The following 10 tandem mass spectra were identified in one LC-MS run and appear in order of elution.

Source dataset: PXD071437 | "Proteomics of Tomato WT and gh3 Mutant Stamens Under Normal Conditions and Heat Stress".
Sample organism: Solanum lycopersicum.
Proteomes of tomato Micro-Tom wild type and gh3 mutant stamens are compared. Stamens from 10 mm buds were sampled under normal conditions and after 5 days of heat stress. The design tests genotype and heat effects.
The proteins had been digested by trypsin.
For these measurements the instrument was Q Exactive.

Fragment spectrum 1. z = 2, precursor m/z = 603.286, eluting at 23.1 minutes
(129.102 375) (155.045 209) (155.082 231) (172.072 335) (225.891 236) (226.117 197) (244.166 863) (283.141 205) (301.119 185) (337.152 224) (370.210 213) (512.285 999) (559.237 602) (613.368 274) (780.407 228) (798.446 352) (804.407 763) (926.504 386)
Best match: GNETPSSTADVK (high)
Bonds covered: 3 of 11; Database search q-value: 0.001
What each peak is: 804.407 y8; 172.072 b2; 301.119 b3; 129.102 y1-18; 155.045 b2-17; 559.237 int. PSSTAD

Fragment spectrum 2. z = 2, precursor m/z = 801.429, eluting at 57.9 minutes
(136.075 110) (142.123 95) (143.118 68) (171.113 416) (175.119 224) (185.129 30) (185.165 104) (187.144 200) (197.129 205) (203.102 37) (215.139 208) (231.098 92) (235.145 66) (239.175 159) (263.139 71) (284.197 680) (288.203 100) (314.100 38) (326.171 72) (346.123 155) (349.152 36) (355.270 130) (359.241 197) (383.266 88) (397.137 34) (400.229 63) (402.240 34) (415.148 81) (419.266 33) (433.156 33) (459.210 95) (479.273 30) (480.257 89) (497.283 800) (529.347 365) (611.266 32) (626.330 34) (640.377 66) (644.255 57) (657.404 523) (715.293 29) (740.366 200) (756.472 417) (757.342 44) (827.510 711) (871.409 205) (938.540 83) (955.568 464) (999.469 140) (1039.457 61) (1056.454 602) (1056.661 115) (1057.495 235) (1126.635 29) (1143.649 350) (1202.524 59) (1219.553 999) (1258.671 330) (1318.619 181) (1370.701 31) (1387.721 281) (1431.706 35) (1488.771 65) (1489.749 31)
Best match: ITEDSTQAVQGLAIR (very high)
Bonds covered: 12 of 14; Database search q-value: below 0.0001
What each peak is: 175.119 y1; 288.203 y2; 359.241 y3; 529.347 y5; 657.404 y6; 756.472 y7; 827.510 y8; 955.568 y9; 1143.649 y11; 1258.671 y12; 1387.721 y13; 1488.771 y14; 215.139 b2; 459.210 b4; 640.377 y6-17; 938.540 y9-17; 1370.701 y13-17; 197.129 b2-18; 326.171 b3-18; 757.342 b7-18; 187.144 a2; 185.129 int. LA; 203.102 int. TE-28; 231.098 int. TE; 346.123 int. TED; 433.156 int. TEDS
Apparently also in the isolation window: VALVYGQMNEPPGAR (2+, m/z 801.41): 171.113 b2; 284.197 b3; 383.266 b4; 400.229 y4; 497.283 y5; 626.330 y6; 740.366 y7; 871.409 y8; 999.469 y9; 1219.553 y11; 1318.619 y12; 1431.706 y13

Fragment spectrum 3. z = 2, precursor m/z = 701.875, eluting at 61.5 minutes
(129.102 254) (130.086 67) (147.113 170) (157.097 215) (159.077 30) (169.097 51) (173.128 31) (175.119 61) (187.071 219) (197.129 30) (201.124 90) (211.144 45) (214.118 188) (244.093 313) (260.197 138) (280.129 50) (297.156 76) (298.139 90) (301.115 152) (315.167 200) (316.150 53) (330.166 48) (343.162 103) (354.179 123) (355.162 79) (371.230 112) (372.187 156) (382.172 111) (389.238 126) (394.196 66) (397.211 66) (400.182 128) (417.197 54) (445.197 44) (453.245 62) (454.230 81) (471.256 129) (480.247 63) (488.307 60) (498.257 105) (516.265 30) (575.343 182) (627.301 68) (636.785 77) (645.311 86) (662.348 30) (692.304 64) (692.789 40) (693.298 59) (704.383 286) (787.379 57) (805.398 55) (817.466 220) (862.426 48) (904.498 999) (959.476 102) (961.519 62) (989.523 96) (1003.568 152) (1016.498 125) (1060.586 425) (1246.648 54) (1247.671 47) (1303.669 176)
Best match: VGGEGVSIESVEIK (very high)
Bonds covered: 13 of 13; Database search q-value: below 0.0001
What each peak is: 147.113 y1; 260.197 y2; 389.238 y3; 488.307 y4; 575.343 y5; 704.383 y6; 817.466 y7; 904.498 y8; 1003.568 y9; 1060.586 y10; 1246.648 y12; 1303.669 y13; 157.097 b2; 214.118 b3; 343.162 b4; 400.182 b5; 130.086 y1-17; 371.230 y3-18; 382.172 b5-18; 129.102 a2; 315.167 a4; 372.187 a5; 159.077 int. GE-28; 173.128 int. SI-28; 187.071 int. GE; 201.124 int. SI; 244.093 int. GGE; 298.139 int. ESV-18; 301.115 int. GGEG; 316.150 int. ESV; 330.166 int. SIE; 417.197 int. SIES

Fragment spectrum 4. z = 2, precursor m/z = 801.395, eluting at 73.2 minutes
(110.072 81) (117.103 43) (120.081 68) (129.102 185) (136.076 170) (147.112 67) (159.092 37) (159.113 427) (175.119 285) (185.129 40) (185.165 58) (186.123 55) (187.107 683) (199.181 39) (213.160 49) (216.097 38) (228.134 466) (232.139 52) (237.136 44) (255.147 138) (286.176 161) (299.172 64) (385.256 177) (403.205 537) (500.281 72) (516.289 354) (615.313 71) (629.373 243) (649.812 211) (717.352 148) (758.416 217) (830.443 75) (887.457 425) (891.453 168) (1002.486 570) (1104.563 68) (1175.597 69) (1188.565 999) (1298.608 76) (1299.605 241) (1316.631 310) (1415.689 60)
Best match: SVVQWDEEIIGNGR (high)
Bonds covered: 11 of 13; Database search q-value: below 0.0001
What each peak is: 175.119 y1; 232.139 y2; 403.205 y4; 516.289 y5; 629.373 y6; 758.416 y7; 887.457 y8; 1002.486 y9; 1188.565 y10; 1316.631 y11; 1415.689 y12; 187.107 b2; 286.176 b3; 1298.608 y11-18; 1299.605 y11-17; 649.812 y11-18^2+; 159.113 a2; 228.134 int. VQ; 159.092 Imm-W

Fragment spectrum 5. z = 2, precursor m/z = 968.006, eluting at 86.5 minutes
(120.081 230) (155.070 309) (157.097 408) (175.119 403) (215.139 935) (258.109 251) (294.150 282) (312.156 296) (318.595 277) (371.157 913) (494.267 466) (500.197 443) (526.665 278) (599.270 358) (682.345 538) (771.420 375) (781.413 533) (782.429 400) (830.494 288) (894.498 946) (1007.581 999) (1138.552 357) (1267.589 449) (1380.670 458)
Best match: ELSPSADEVIIVTSSLM(ox)K (high)
Bonds covered: 6 of 17; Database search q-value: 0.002
What each peak is: 294.150 y2; 494.267 y4; 682.345 y6; 781.413 y7; 894.498 y8; 1007.581 y9; 830.494 y8-64; 312.156 b3-18; 215.139 a2; 371.157 int. PSAD; 500.197 int. PSADE; 599.270 int. PSADEV

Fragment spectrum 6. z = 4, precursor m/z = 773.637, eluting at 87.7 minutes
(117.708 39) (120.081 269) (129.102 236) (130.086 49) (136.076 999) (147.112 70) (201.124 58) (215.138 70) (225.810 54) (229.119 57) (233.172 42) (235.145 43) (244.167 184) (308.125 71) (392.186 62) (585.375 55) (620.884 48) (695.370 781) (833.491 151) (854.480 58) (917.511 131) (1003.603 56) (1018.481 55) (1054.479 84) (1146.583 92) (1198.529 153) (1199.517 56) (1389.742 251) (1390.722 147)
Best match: SGYFDEKLEEYVEIPSDSGITFNVKPK (high)
Bonds covered: 8 of 26; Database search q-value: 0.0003
What each peak is: 147.112 y1; 244.167 y2; 585.375 y5; 833.491 y7; 1003.603 y9; 1389.742 y13; 695.370 y13^2+; 308.125 b3; 1198.529 b10; 129.102 y1-18; 130.086 y1-17; 201.124 int. VE-28; 215.138 int. IT; 229.119 int. VE; 392.186 int. EYV; 120.081 Imm-F; 136.076 Imm-Y

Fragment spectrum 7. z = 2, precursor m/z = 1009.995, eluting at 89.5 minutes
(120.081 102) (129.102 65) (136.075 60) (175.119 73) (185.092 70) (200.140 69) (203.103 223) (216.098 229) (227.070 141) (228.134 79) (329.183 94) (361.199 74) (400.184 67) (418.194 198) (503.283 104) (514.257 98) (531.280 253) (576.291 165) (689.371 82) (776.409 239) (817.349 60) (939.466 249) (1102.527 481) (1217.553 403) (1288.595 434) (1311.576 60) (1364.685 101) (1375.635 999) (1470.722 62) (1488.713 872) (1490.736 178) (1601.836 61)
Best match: TTTNILSADYYSLSQWR (very high)
Bonds covered: 13 of 16; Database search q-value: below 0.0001
What each peak is: 175.119 y1; 361.199 y2; 576.291 y4; 689.371 y5; 776.409 y6; 939.466 y7; 1102.527 y8; 1217.553 y9; 1288.595 y10; 1375.635 y11; 1488.713 y12; 203.103 b2; 418.194 b4; 531.280 b5; 1470.722 y12-18; 185.092 b2-18; 400.184 b4-18; 514.257 b5-17; 503.283 a5; 200.140 int. NI-28; 216.098 int. TN; 228.134 int. NI; 329.183 int. TNI; 136.075 Imm-Y

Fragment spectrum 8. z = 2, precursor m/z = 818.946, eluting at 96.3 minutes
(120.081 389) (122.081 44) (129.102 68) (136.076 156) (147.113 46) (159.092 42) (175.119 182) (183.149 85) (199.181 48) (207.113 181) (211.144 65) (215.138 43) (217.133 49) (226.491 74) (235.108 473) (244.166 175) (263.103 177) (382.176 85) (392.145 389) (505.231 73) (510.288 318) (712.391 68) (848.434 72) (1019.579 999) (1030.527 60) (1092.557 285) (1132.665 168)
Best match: DFEILPPLPVGFHR (high)
Bonds covered: 6 of 13; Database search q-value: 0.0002
What each peak is: 175.119 y1; 712.391 y6; 1019.579 y9; 510.288 y9^2+; 1132.665 y10; 263.103 b2; 392.145 b3; 505.231 b4; 235.108 a2; 183.149 int. LP-28; 211.144 int. LP; 120.081 Imm-F

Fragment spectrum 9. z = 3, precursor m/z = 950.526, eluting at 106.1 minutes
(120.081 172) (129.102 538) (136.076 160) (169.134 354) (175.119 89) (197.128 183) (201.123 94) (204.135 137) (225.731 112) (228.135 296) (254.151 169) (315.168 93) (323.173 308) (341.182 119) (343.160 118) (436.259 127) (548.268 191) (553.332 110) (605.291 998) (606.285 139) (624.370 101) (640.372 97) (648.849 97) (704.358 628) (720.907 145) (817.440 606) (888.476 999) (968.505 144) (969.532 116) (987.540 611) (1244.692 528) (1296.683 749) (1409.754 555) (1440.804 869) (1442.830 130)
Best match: AEKPTLSNINLDIPVGSLVAIVGGTGEGK (high)
Bonds covered: 11 of 28; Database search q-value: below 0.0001
What each peak is: 204.135 y2; 548.268 y6; 605.291 y7; 704.358 y8; 817.440 y9; 888.476 y10; 987.540 y11; 1244.692 y14; 1440.804 y16; 720.907 y16^2+; 640.372 b6; 1296.683 b12; 648.849 b12^2+; 1409.754 b13; 129.102 y1-18; 315.168 y3-18; 969.532 y11-18; 169.134 int. PV-28; 197.128 int. PV; 201.123 int. LS; 228.135 int. NI; 254.151 int. PVG; 341.182 int. PVGS; 343.160 int. NLD; 553.332 int. PVGSLV

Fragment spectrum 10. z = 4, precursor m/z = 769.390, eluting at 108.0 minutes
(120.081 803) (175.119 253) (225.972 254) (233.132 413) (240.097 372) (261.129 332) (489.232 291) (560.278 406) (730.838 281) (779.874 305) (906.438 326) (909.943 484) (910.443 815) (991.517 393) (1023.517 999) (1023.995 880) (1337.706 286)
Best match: M(ox)ILDAIEQVGGIFLVTADHGNAEDM(ox)VKR (high)
Bonds covered: 7 of 27; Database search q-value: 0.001
What each peak is: 175.119 y1; 779.874 y14^2+; 909.943 y16^2+; 1023.517 y19^2+; 261.129 b2; 489.232 b4; 560.278 b5; 991.517 y19-64^2+; 233.132 a2; 120.081 Imm-F; 910.443 y16^2+ M+1